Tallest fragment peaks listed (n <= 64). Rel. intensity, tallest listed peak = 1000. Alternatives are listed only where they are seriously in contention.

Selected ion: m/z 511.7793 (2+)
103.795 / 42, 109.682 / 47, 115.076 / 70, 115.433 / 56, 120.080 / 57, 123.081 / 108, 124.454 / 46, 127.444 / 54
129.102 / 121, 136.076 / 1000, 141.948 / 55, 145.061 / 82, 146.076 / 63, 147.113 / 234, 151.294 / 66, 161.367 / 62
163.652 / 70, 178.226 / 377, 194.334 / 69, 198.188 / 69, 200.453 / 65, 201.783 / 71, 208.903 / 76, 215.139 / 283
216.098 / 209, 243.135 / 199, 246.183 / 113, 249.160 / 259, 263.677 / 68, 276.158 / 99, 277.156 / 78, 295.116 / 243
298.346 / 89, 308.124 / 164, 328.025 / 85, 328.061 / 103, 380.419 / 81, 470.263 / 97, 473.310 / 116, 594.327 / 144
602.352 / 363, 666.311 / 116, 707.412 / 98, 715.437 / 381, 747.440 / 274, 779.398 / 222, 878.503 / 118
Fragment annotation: 129.10 is y1-H2O | 136.08 is Y immonium | 145.06 is b2 | 147.11 is y1 | 246.18 is y2 | 308.12 is b3 | 470.26 is internal-LENI | 473.31 is y4 | 602.35 is y5 | 715.44 is y6 | 878.50 is y7
Possible identities: {"SGYLENIVK": "99%"}
Elemental formula: C46H75N11O15
Calculated monoisotopic mass: 1021.5444 Da
Mass error: -0.4 ppm
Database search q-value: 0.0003
From protein: Conserved oligomeric Golgi complex subunit 3, putative (PBANKA_1349600, A0A509AP64)
Residues: 590-598
Species: Plasmodium berghei

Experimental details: Sampled organism(s): Plasmodium berghei ANKA. Sample details: strain: ANKA. Proteolysis: trypsin. MS/MS acquired on Orbitrap Fusion Lumos.